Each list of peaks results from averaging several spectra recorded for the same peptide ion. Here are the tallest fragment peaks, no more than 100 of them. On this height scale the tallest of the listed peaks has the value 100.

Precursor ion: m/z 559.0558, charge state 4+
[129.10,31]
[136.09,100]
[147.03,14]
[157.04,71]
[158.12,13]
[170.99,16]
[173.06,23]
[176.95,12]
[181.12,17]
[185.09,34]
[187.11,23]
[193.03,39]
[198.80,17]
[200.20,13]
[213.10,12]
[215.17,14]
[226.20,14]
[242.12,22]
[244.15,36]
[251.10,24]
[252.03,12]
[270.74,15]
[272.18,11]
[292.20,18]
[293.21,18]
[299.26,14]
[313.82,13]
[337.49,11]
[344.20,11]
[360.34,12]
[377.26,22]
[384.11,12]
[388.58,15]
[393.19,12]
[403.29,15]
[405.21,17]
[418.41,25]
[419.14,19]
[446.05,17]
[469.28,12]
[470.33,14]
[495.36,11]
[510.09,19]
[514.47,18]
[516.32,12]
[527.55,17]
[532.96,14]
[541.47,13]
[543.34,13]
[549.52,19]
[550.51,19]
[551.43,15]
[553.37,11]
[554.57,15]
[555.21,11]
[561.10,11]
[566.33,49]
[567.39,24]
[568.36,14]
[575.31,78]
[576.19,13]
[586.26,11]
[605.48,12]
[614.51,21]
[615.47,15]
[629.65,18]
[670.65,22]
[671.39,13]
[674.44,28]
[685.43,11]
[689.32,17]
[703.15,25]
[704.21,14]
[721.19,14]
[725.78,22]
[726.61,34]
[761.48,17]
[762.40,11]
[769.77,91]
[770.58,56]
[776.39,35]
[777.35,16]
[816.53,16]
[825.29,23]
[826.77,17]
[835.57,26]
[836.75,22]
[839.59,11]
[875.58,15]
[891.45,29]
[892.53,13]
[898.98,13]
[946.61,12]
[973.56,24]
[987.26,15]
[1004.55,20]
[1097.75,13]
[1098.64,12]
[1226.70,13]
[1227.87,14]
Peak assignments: 129.10 = y1-H2O | 136.09 = immonium Y | 147.03 = y1 | 157.04 = a2 | 185.09 = b2 | 242.12 = b3 | 405.21 = b4 | 469.28 = y4 | 549.52 = y9++ | 566.33 = y5 | 567.39 = y5 isotope | 670.65 = y11++ | 721.19 = y12++ | 769.77 = y13++ | 776.39 = b7-NH3 | 777.35 = b7-NH3 isotope | 835.57 = y7 | 1097.75 = y9 | 1226.70 = y10
Sequence: ALGYYQPTIEFDLRPPPKK
Probability correct: 0.98
Elemental formula: C106H161N25O28
Monoisotopic mass: 2232.1943 Da
Source protein: Translocation and assembly module subunit TamA (tamA, P0ADE4)
Protein positions: 71-89
Organism: Escherichia coli
Order not shown by the fragments: A1-L2, Y5-Q6, F11-D12, L13-R14, P16-K18

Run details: Sample organism: Escherichia coli. Ion dissociation was performed by HCD. Fragment m/z values are accurate only to about 0.5.